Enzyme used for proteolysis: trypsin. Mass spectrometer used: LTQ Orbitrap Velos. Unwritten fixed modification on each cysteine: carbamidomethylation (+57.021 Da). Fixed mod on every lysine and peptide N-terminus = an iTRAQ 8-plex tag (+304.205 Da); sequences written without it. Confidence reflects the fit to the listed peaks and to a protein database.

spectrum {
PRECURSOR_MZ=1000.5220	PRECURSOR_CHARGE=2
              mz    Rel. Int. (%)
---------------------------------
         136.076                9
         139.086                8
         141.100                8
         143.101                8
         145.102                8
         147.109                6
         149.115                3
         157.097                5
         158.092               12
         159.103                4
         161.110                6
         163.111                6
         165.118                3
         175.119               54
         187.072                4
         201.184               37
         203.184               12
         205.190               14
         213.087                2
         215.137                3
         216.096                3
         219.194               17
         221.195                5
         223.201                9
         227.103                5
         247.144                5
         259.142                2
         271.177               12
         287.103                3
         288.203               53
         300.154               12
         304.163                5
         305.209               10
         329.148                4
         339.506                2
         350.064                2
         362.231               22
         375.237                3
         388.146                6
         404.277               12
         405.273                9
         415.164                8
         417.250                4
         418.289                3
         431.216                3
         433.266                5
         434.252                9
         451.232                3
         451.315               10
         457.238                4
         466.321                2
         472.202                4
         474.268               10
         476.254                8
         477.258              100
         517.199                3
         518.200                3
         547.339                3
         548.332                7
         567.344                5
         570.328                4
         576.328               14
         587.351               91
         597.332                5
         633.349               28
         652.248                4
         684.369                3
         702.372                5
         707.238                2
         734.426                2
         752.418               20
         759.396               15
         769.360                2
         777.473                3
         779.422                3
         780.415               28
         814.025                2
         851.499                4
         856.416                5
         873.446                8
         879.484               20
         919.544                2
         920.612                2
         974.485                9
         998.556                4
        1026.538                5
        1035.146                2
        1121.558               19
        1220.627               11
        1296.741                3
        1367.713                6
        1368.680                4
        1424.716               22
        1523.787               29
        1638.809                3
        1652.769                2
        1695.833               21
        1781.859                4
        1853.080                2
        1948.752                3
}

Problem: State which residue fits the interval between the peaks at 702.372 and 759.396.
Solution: The spacing of 57.024 matches glycine (G), whose residue mass is 57.021.

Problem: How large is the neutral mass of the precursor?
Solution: The neutral mass is 1999.029 Da, from (m/z − 1.00728) × 2.

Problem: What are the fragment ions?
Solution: 175.119 [y_1 +R]; 288.203 [y_2 +I]; 417.250 [y_3 +E]; 474.268 [y_4 +G]; 587.351 [y_5 +L]; 702.372 [y_6 +D]; 759.396 [y_7 +G]; 873.446 [y_8 +N]; 974.485 [y_9 +T]; 1121.558 [y_10 +F]; 1220.627 [y_11 +V]; 1367.713 [y_12 +F]; 1424.716 [y_13 +G]; 1523.787 [y_14 +V]; 1638.809 [y_15 +N[Deamidated]]; 362.231 [b_1 +G]; 477.258 [b_2 +N[Deamidated]]; 576.328 [b_3 +V]; 633.349 [b_4 +G]; 780.415 [b_5 +F]; 879.484 [b_6 +V]; 1026.538 [b_7 +F]; 158.092 [y_1-NH3]; 271.177 [y_2-NH3]; 457.238 [y_4-NH3]; 570.328 [y_5-NH3]; 684.369 [y_6-H2O]; 856.416 [y_8-NH3]; 1695.833 [b_14-NH3]; 548.332 [a_3]; 752.418 [a_5]; 998.556 [a_7]; 157.097 [int VG]; 187.072 [int GE]; 216.096 [int TN]; 247.144 [int FV]; 300.154 [int LGE]; 304.163 [int VGF]; 388.146 [int TNGD]; 451.232 [int GFVF]

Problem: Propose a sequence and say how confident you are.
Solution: GN[Deamidated]VGFVFTNGDLGEIR [0.99]

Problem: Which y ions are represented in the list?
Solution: y1, y2, y3, y4, y5, y6, y7, y8, y9, y10, y11, y12, y13, y14 and y15.

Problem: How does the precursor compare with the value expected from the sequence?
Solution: The theoretical value, m/z 1000.5232, yields a relative error of -1.2 ppm.

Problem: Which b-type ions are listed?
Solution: b1, b2, b3, b4, b5, b6 and b7.